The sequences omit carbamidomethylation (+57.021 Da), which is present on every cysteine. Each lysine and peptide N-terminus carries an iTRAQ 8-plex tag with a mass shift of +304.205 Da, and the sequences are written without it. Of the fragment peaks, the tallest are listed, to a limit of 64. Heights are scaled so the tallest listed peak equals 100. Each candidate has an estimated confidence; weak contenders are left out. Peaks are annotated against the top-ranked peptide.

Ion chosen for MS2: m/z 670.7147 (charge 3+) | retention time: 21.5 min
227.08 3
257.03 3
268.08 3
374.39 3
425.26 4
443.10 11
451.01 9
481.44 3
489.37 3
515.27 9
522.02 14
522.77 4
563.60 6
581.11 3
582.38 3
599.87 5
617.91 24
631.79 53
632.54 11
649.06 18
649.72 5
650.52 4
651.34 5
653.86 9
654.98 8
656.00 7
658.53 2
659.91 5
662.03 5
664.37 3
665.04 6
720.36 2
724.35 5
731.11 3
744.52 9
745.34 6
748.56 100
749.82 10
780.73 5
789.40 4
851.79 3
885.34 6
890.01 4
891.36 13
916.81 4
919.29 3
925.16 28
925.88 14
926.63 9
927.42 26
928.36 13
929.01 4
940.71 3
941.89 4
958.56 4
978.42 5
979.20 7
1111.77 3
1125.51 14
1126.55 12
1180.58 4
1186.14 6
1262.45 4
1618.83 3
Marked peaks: y10++ or y4 at 748.56, b8++ or y8++ at 631.79, b7 at 1125.51, y2 at 522.02, b7 isotope at 1126.55, y5++ at 443.10, b2 at 515.27, b10++ at 744.52, y1 at 451.01, y5 at 885.34, y3 at 651.34, b6 at 978.42, b8 at 1262.45
Rank 1: PIFSTQFHPEAK (confident)
Chemical formula: C80[13C]14H144N22[15N]2O24
Mass error: +1.3 ppm
Matched intensity: 42%
Backbone bonds with an ion: 7 of 11
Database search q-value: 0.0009
From protein: Carbamoyl phosphate synthase arginine-specific small chain (CPA1, P07258)
Protein positions: 342-353
Neutral mass: 2009.122 Da
Order not fixed by the main ion series: P1-I2, F3-Q6

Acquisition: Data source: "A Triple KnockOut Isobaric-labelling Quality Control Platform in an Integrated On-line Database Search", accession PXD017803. The material is from Saccharomyces cerevisiae. Yeast digests labelled with TMTpro following the SL-TMT protocol; analysed on Orbitrap Fusion/Fusion Lumos by real-time search SPS-MS3 or high-resolution MS2. Protein cleavage by trypsin. The fragmentation method was CID. Fragment masses are of low resolution, good to about 0.5 m/z.